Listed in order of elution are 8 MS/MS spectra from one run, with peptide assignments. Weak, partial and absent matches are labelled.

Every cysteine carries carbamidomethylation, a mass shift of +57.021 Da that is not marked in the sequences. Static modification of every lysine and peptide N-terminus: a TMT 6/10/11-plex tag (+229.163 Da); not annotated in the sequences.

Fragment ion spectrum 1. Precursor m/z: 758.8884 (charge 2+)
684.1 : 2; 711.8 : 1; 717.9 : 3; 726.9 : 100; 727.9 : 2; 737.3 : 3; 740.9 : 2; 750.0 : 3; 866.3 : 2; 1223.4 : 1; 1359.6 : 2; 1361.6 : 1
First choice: SFSGEEM(+15.99)QK
Match confidence: 55%
Other candidates: none
Observed mass: 1515.762 Da
Identified fragments:
- b5, 737.3
- parent-H2O 2+, 750.0

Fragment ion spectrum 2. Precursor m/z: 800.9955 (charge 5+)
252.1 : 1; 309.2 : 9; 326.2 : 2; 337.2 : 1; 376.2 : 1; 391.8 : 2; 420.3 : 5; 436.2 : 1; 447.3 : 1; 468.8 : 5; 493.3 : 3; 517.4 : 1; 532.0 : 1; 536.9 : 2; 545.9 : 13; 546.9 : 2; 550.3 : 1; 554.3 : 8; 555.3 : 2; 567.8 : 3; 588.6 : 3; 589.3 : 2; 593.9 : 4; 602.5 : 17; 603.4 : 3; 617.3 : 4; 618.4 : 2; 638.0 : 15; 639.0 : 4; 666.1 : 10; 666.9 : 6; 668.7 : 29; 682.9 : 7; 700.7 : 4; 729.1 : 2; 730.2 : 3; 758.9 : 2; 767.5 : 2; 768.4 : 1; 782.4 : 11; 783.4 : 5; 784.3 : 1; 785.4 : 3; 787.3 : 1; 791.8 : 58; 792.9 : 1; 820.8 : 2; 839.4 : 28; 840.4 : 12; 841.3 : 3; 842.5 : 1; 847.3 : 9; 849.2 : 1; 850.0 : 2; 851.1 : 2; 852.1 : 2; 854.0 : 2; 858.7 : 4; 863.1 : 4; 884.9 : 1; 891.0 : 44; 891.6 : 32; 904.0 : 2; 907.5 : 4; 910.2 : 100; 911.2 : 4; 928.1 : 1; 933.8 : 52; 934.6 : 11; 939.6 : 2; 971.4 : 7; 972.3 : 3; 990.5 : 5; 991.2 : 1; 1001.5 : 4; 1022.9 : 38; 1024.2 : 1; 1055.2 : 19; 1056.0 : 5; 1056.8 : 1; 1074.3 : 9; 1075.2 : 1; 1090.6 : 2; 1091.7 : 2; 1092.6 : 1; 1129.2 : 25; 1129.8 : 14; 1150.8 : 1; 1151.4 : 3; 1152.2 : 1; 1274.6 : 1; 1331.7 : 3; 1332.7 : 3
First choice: GPP(+15.99)GPMGPPGLAGPP(+15.99)GESGREGSP(+15.99)GAEGSP(+15.99)GRDGAP(+15.99)GAK
Match confidence: 60%
Other candidates: none
Observed mass: 3999.941 Da
Identified fragments:
- y4, 617.3
- y4 2+, 309.2
- y10 2+, 593.9
- y12 2+, 666.1
- y16 2+, 851.1
- y26 3+, 891.0
- y27 3+, 910.2
- y28 3+, 933.8
- y31 3+, 1022.9
- y32 3+, 1055.2
- b4, 554.3
- b6, 782.4
- b7, 839.4
- b10 2+, 545.9
- b11 2+, 602.5
- b13, 1331.7
- b4 M+1, 555.3
- y4 M+1, 618.4
- b6 M+1, 783.4
- b7 M+1, 840.4
- b13 M+1, 1332.7

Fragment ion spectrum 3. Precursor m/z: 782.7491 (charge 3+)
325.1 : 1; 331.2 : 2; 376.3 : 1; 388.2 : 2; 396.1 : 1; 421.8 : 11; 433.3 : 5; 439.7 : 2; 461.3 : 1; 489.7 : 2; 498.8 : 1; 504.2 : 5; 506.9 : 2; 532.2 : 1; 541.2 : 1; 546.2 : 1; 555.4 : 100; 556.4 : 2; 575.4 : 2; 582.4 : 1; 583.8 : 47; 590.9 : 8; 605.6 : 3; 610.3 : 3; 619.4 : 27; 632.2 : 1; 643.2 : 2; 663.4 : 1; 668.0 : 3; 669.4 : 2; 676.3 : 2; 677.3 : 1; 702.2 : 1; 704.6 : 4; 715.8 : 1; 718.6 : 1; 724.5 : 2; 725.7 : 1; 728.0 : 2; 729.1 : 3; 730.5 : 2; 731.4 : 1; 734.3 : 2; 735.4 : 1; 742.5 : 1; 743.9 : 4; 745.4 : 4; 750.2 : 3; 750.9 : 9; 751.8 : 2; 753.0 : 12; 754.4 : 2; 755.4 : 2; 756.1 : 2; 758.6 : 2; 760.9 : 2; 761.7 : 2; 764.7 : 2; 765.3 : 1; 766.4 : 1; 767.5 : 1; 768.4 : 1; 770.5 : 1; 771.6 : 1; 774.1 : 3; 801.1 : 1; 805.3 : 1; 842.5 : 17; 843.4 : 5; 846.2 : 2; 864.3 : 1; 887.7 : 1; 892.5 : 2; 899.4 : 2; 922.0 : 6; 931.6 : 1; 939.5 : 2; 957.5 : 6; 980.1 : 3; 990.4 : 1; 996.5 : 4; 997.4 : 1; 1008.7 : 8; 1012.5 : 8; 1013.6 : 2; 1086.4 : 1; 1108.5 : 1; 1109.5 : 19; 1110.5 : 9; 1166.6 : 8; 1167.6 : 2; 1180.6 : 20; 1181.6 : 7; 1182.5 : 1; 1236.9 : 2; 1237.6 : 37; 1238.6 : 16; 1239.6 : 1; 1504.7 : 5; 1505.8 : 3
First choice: FPAPLSGLPGGVGQW(+3.99)ATSSGAR
Match confidence: 30%
Other candidates: none
Observed mass: 2345.225 Da
Identified fragments:
- y12, 1180.6
- y12 2+, 590.9
- y13, 1237.6
- y13 2+, 619.4
- y14 2+, 668.0
- y15 2+, 724.5
- y16, 1504.7
- y16 2+, 753.0
- b5, 755.4
- b6, 842.5
- b6 2+, 421.8
- b7, 899.4
- b8, 1012.5
- b9, 1109.5
- b9 2+, 555.4
- b10, 1166.6
- b10 2+, 583.8
- y13-H2O 2+, 610.3
- y16-H2O 2+, 743.9
- y19-H2O 2+, 892.5
- b14-H2O 2+, 745.4
- b6 M+1, 843.4
- b9 M+1, 1110.5
- b10 M+1, 1167.6
- y12 M+1, 1181.6
- y13 M+1, 1238.6
- y16 M+1, 1505.8

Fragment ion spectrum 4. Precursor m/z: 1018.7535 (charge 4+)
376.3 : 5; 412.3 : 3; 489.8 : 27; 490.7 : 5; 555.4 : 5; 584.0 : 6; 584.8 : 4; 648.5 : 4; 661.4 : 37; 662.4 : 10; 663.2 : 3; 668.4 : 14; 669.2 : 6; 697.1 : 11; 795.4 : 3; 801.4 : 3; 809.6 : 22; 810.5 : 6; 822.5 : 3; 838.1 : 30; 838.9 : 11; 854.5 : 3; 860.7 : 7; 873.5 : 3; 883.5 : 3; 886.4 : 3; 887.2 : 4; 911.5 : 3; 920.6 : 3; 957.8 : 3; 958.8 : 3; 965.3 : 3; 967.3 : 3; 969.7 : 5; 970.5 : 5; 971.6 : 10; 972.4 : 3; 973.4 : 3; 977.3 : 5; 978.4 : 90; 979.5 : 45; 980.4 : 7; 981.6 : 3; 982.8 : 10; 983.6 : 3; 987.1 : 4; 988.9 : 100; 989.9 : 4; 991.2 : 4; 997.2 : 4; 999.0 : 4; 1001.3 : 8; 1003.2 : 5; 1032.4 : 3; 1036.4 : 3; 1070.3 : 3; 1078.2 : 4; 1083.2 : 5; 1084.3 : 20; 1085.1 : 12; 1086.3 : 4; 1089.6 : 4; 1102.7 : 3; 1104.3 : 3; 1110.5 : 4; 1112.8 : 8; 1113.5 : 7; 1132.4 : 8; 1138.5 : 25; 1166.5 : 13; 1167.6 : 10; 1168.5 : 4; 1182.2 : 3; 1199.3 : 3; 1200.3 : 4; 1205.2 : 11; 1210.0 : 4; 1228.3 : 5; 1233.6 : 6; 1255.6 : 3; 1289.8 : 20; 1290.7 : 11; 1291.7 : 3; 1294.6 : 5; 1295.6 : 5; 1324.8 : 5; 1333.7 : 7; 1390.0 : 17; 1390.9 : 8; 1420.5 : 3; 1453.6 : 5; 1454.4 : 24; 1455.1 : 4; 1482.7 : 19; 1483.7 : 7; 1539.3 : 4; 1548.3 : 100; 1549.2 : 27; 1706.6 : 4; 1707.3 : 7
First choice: GPEGPRGETGPAGPQGPP(+15.99)GPQGPSGLSIQGMP(+15.99)GM(+15.99)P(+15.99)GDK
Match confidence: 65%
Other candidates: none
Observed mass: 4070.985 Da
Identified fragments:
- y1, 376.3
- y4, 661.4
- y7, 978.4
- y7 2+, 489.8
- y9, 1166.5
- y10, 1294.6
- b9, 1110.5
- b12 2+, 668.4
- b13 2+, 697.1
- b15 2+, 809.6
- b16 2+, 838.1
- b19 2+, 971.6
- b21 2+, 1084.3
- b22 2+, 1112.8
- b26 2+, 1289.8
- b28 2+, 1390.0
- b30 2+, 1482.7
- y4 M+1, 662.4
- y7 M+1, 979.5

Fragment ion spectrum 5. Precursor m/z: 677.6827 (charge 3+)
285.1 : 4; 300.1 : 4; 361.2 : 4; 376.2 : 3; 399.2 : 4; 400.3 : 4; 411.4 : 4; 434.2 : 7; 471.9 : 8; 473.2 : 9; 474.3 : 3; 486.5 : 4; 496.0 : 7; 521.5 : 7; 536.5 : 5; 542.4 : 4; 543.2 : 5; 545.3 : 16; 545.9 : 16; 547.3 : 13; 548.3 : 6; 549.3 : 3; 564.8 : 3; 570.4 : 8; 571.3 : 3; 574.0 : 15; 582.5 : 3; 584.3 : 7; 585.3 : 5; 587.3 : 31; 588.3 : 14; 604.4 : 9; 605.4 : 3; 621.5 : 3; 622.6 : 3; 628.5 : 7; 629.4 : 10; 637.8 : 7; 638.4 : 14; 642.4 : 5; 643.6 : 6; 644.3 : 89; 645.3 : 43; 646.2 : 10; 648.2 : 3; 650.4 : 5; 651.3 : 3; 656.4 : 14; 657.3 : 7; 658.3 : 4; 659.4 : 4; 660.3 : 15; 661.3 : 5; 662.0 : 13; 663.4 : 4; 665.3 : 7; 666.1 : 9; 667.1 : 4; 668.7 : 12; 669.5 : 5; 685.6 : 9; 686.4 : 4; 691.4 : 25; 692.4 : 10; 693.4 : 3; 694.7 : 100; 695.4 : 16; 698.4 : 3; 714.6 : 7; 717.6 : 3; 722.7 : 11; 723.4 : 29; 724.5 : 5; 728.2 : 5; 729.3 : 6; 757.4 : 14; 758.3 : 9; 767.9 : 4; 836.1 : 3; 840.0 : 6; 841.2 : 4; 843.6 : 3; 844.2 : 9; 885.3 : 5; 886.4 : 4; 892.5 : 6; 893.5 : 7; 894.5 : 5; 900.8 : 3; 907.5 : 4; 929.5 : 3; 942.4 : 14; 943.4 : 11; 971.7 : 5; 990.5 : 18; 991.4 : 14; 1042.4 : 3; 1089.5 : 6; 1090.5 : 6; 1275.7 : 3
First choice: GFIGSP(+15.99)GEVGQLGPEGER
Match confidence: 70%
Other candidates: none
Observed mass: 2030.026 Da
Identified fragments:
- y3, 361.2
- y5, 587.3
- y6, 644.3
- y7, 757.4
- y9, 942.4
- b2, 434.2
- b3, 547.3
- b4, 604.4
- b5, 691.4
- b8, 990.5
- b9, 1089.5
- b9 2+, 545.3
- b10 2+, 574.0
- b12 2+, 694.7
- b13 2+, 722.7
- y4-NH3, 473.2
- y13-H2O 2+, 662.0
- b12-H2O 2+, 685.6
- y4-NH3 M+1, 474.3
- b3 M+1, 548.3
- y5 M+1, 588.3
- b4 M+1, 605.4
- y6 M+1, 645.3
- b5 M+1, 692.4
- y9 M+1, 943.4
- b8 M+1, 991.4

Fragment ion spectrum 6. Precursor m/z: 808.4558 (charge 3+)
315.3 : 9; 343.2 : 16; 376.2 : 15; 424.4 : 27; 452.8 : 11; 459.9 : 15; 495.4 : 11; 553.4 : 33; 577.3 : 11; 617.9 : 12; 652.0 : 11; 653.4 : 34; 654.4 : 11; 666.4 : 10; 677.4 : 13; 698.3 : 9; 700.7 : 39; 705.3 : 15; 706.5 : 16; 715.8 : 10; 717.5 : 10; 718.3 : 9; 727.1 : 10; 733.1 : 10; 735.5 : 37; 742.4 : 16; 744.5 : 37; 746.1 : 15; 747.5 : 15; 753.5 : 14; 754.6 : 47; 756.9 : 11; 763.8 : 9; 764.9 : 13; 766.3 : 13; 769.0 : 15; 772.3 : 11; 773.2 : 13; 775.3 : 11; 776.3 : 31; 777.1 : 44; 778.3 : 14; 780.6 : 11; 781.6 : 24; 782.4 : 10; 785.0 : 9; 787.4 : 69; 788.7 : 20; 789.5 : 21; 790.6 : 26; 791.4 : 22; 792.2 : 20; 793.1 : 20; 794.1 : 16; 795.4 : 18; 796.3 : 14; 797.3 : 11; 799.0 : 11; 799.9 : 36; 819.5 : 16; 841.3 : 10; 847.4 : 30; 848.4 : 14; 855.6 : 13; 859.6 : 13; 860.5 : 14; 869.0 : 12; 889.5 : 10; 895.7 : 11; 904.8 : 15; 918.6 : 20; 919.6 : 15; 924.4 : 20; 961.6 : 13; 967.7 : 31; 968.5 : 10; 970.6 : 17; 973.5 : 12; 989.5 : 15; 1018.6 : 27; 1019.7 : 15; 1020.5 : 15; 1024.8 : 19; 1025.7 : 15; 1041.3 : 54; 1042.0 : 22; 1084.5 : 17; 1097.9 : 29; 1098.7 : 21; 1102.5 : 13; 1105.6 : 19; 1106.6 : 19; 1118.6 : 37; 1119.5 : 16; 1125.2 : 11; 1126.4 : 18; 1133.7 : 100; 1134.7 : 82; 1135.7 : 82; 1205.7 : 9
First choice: LFSGAAAAAEAESGGGGGKK
Match confidence: 99%
Other candidates: none
Chemical formula: C97[13C]12H178N25[15N]3O33
Calculated mass: 2422.3425 Da
Mass error: +1.3 ppm
Cleavages seen: 15 of 19
Observed mass: 2422.346 Da
Identified fragments:
- y1, 376.2
- y3, 790.6
- y6, 961.6
- y7, 1018.6
- y8, 1105.6
- y8 2+, 553.4
- y10 2+, 653.4
- y12 2+, 753.5
- y16 2+, 895.7
- y18 2+, 967.7
- y19 2+, 1041.3
- b1, 343.2
- b3, 577.3
- b5, 705.3
- b6, 776.3
- b7, 847.4
- b9, 989.5
- b10, 1118.6
- b19 2+, 1024.8
- b7 M+1, 848.4
- y7 M+1, 1019.7
- b10 M+1, 1119.5

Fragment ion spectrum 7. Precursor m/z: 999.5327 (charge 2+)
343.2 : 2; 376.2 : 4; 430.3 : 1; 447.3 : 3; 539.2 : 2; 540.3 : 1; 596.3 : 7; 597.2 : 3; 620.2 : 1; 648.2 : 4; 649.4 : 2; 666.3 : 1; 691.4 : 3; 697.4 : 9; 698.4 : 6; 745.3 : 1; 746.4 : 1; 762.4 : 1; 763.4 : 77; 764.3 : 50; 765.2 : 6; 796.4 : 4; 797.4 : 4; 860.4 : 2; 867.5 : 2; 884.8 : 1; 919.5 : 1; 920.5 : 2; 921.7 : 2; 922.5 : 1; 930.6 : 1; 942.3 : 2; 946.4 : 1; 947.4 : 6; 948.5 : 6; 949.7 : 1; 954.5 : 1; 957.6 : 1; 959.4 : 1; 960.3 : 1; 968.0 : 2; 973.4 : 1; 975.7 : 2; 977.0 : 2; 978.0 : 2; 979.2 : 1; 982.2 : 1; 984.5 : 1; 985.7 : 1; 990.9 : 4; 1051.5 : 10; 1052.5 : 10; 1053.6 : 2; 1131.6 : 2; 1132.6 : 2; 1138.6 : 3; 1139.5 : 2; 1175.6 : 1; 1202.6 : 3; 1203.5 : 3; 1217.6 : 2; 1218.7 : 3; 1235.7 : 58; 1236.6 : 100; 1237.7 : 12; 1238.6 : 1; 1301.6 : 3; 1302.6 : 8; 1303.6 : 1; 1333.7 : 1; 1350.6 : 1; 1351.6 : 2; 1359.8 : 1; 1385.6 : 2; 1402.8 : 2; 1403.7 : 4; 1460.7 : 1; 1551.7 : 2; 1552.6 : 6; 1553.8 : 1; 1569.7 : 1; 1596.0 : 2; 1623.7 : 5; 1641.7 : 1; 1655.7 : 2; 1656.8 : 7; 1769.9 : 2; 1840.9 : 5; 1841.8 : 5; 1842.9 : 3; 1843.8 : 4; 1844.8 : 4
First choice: LSW(+31.99)DPSPSAVTGYK
Match confidence: 90%
Other candidates: none
Chemical formula: C85[13C]8H142N18[15N]2O28
Calculated mass: 1997.0512 Da
Mass error: -0.2 ppm
Cleavages seen: 11 of 13
Observed mass: 1997.051 Da
Identified fragments:
- y1, 376.2
- y2, 539.2
- y3, 596.3
- y4, 697.4
- y5, 796.4
- y6, 867.5
- y8, 1051.5
- y9, 1138.6
- y10, 1235.7
- b1, 343.2
- b3, 648.2
- b4, 763.4
- b6, 947.4
- b9, 1202.6
- b10, 1301.6
- y10-H2O, 1217.6
- y10-NH3, 1218.7
- y3 M+1, 597.2
- b3 M+1, 649.4
- b4 M+1, 764.3
- y9 M+1, 1139.5

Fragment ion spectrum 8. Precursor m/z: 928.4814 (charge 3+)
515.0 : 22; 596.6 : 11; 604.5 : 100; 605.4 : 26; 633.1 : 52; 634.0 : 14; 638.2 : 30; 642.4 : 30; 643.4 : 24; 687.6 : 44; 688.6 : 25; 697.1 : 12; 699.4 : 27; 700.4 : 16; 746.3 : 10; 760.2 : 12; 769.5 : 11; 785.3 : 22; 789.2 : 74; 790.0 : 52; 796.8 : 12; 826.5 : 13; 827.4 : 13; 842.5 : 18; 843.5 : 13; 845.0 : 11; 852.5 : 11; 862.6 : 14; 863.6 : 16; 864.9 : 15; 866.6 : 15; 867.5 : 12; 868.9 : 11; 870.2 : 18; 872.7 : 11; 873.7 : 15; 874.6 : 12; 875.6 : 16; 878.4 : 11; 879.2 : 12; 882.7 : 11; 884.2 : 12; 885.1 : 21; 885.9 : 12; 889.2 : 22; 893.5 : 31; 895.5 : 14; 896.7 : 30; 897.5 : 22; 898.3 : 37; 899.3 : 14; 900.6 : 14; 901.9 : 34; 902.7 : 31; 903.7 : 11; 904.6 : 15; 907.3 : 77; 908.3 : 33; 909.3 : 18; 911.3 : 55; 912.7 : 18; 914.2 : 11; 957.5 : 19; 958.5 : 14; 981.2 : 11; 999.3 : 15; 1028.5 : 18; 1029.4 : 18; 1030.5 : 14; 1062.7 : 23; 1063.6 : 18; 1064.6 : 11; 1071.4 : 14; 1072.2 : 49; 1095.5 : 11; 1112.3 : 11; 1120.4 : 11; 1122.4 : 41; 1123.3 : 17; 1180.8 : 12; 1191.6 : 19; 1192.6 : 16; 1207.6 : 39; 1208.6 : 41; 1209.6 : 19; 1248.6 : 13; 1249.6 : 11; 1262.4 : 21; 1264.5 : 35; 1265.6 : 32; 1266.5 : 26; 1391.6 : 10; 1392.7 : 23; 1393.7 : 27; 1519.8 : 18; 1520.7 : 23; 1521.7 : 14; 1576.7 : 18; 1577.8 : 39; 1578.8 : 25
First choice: QGLLQGMAYTVQGP(+15.99)P(+15.99)GPQGPP(+15.99)GISR
Match confidence: 65%
Other candidates: none
Observed mass: 2782.422 Da
Identified fragments:
- y6, 642.4
- y7, 699.4
- y12, 1207.6
- y12 2+, 604.5
- y13, 1264.5
- y13 2+, 633.1
- y14, 1392.7
- y14 2+, 697.1
- y15 2+, 746.3
- y17 2+, 878.4
- y18 2+, 914.2
- y21 2+, 1072.2
- b5, 769.5
- b6, 826.5
- b7, 957.5
- b8, 1028.5
- b9, 1191.6
- b11, 1391.6
- b12, 1519.8
- b13, 1576.7
- b13 2+, 789.2
- b15 2+, 901.9
- y7 M+1, 700.4
- b7 M+1, 958.5
- b9 M+1, 1192.6
- y13 M+1, 1265.6

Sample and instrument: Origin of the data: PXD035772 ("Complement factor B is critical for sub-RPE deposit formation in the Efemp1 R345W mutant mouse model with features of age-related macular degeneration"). Sample: Mus musculus. Whole eyes minus lens; reduction, alkylation, ethanol-chloroform precipitation, trypsin digestion, TMT11 labelling, pooled, high-pH reversed-phase fractionation into 12 fractions, SPS-MS3 on Orbitrap Fusion Lumos. Proteolysis: trypsin. How were the spectra acquired? On Orbitrap Fusion Lumos, using CID. Low-resolution MS/MS; allow 0.5 m/z on fragment masses.